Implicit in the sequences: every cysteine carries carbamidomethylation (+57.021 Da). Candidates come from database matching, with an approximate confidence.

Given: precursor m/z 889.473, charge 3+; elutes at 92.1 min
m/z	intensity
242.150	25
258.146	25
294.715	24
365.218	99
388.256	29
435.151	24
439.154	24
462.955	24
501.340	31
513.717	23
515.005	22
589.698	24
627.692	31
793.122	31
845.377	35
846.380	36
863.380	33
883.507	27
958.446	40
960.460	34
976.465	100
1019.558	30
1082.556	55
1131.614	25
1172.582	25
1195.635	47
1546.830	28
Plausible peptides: {"ALIM[Oxidation]DSDTIPVVSILFGM[Oxidation]TEIIQK": "90%"}
Modifications: oxidation on M4 and oxidation on M18
Elemental formula: C119H200N26O38S2
Monoisotopic mass: 2665.3958 Da
Intensity explained: 53%
Backbone bonds with an ion: 7 of 23
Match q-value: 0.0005
Measured neutral mass: 2665.397 Da
Order not fixed by the main ion series: A1-T8, P10-V11, V12-I14, F16-E20, I22-K24
Labelled peaks: int IQ = 242.150, y2-NH3 = 258.146, y3 = 388.256, int GM[Oxidation]TE = 435.151, y4 = 501.340, b8-H2O = 845.377, b8-H2O isotope = 846.380, b8 = 863.380, b9-H2O = 958.446, b9 = 976.465, y9 = 1082.556, b11 = 1172.582, y10 = 1195.635

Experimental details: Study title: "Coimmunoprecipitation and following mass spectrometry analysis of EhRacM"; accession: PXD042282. Species: Entamoeba histolytica HM-1:IMSS. The sample: strain: HM-1:IMSS; material: trophozoites; genotype: HA-EhRacM overexpression; treatment: DSP crosslinking; medium: BIS medium; extract: anti-HA co-immunoprecipitation eluate. Proteolytic enzyme: trypsin. The measurements were made on Orbitrap Fusion Lumos.